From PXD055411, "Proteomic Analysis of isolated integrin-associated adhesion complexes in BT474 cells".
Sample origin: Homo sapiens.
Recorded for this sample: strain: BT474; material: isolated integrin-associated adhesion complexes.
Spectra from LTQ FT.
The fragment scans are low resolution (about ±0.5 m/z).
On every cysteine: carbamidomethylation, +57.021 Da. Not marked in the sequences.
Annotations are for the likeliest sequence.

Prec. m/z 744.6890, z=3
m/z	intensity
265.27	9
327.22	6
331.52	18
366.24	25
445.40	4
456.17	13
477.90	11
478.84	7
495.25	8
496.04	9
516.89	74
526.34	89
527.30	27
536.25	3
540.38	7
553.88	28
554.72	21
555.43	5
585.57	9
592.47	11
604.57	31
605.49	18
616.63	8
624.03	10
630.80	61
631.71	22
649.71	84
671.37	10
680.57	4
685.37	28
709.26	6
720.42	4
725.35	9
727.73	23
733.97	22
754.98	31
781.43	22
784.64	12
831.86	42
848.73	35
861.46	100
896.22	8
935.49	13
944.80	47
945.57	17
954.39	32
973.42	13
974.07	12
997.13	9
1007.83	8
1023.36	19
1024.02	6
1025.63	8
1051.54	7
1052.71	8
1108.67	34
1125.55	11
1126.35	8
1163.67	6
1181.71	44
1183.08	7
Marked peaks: none
Sequences that fit: unidentified
Measured neutral mass: 2231.045 Da